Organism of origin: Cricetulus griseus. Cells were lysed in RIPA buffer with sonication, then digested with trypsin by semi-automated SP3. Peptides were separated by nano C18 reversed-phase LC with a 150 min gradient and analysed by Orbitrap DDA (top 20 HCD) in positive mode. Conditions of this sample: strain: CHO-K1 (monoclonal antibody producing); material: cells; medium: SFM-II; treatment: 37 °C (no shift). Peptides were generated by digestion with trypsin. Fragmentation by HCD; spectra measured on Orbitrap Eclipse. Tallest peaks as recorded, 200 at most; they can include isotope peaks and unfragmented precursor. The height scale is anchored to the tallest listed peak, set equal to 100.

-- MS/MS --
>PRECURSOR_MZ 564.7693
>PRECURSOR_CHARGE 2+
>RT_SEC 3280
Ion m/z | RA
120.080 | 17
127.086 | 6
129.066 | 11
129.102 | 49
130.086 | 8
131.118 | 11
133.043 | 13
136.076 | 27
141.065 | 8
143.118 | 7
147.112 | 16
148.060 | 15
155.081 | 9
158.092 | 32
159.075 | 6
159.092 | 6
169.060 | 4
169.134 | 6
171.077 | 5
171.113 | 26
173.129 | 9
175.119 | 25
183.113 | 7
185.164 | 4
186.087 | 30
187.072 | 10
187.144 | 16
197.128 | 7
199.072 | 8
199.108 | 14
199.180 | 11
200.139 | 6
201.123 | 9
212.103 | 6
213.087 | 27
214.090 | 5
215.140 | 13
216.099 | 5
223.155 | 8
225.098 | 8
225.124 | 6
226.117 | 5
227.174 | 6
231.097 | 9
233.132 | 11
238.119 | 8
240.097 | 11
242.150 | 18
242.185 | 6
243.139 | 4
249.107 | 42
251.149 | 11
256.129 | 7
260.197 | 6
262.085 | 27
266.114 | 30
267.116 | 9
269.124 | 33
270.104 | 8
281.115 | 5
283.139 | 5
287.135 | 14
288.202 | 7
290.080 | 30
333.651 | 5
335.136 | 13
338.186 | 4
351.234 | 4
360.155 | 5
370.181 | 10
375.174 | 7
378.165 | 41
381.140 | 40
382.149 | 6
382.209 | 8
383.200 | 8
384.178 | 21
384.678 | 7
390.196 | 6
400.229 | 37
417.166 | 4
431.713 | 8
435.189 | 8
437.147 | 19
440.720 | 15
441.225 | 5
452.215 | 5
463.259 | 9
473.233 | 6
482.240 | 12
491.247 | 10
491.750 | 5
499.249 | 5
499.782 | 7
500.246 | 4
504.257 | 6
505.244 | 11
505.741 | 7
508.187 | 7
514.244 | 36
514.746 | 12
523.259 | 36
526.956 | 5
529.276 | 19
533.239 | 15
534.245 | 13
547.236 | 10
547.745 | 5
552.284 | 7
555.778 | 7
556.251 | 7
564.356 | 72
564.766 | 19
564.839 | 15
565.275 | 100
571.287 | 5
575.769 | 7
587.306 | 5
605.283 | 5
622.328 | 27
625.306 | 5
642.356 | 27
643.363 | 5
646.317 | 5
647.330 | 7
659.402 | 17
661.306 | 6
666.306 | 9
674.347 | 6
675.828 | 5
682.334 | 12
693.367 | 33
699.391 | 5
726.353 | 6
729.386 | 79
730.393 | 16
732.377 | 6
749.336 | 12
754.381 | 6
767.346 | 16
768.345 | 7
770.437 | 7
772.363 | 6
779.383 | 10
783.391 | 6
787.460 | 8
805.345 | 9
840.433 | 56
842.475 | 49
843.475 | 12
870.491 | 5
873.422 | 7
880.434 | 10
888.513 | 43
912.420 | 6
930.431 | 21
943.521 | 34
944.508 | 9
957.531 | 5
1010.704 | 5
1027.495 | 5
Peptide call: TPGTWSHITE
Probability correct: 99%
Could also be: nothing close
Formula: C50H73N13O17 | Error: -0.6 ppm | Bond coverage: 8 of 9 | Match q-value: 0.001 | Cleavage: one end was not made by the enzyme | Residues whose order the peaks leave open: W5-S6
Peak labels: 148.060: y1+, 249.107: y2+, 499.249: y4+, 772.363: y6+, 873.422: y7+, 930.431: y8+, 1027.495: y9+, 514.244: y9++, 199.108: b2+, 256.129: b3+, 767.346: b7+, 384.178: b7++, 880.434: b8+, 440.720: b8++, 491.247: b9++, 231.097: y2-H2O+, 912.420: y8-H2O+, 505.244: y9-H2O++, 238.119: b3-H2O+, 749.336: b7-H2O+, 375.174: b7-H2O++, 431.713: b8-H2O++, 482.240: b9-H2O++, 171.113: a2+, 556.251: parent-NH3++, 564.766: parent++, 159.092: W immonium, 384.678: b7++ M+1, 441.225: b8++ M+1, 491.750: b9++ M+1, 505.741: y9-H2O++ M+1, 514.746: y9++ M+1, 768.345: b7+ M+1